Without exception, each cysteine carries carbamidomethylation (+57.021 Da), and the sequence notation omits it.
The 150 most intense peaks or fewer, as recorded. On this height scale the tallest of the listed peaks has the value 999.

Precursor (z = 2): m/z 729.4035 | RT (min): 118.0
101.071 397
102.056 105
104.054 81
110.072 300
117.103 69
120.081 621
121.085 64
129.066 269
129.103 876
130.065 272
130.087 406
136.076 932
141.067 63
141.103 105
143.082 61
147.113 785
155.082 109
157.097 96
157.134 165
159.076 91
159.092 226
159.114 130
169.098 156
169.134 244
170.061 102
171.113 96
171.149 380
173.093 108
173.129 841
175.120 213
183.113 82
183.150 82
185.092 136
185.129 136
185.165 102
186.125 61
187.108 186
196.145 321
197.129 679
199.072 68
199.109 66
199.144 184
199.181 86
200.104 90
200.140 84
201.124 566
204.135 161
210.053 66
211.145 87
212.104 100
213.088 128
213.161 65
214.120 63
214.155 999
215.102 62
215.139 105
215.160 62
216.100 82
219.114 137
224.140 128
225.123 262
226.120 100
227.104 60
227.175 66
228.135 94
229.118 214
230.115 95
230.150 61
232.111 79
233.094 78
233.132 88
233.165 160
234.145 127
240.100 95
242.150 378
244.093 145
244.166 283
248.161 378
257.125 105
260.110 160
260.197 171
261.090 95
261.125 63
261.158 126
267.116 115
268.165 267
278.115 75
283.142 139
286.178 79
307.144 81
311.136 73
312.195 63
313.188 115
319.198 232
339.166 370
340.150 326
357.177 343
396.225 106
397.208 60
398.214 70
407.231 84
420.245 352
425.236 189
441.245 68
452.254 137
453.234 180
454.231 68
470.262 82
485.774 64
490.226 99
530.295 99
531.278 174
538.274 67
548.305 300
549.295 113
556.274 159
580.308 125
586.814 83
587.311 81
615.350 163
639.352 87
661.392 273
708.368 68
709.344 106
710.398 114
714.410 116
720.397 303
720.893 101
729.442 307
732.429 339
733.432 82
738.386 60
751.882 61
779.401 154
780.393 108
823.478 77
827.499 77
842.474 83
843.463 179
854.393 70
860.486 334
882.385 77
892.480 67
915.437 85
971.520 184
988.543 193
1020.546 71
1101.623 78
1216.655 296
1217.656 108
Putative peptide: QIDLQQAIQTATK (confidence 99%)
Modifications: none
Molecular formula: C62H108N18O22
Precursor error: +2.7 ppm
Matched intensity: 41%
Bond coverage: 11 of 12
Taxon: Caenorhabditis elegans
Annotation:
- 101.071: a1
- 129.103: y1-H2O
- 130.087: y1-NH3
- 147.113: y1
- 214.155: a2
- 215.160: a2 isotope
- 224.140: b2-H2O
- 225.123: b2-NH3
- 230.150: y2-H2O
- 242.150: b2
- 248.161: y2
- 313.188: int QAI
- 319.198: y3
- 339.166: b3-H2O
- 340.150: b3-NH3
- 357.177: b3
- 420.245: y4
- 441.245: int LQQA
- 452.254: b4-H2O
- 453.234: b4-NH3
- 470.262: b4
- 485.774: y9-H2O++
- 530.295: y5-H2O
- 531.278: y5-NH3
- 548.305: y5
- 580.308: b5-H2O
- 661.392: y6
- 708.368: b6-H2O
- 714.410: y7-H2O
- 720.397: p-H2O++
- 720.893: p-H2O++ isotope
- 732.429: y7
- 733.432: y7 isotope
- 779.401: b7-H2O
- 780.393: b7-NH3
- 842.474: y8-H2O
- 843.463: y8-NH3
- 860.486: y8
- 971.520: y9-NH3
- 988.543: y9
- 1020.546: b9-H2O
- 1101.623: y10
- 1216.655: y11
- 1217.656: y11 isotope

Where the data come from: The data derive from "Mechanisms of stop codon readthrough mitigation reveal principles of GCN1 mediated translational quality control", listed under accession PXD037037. The study covers Caenorhabditis elegans and Homo sapiens. Digest: trypsin. Which instrument and fragmentation? Q Exactive HF and HCD.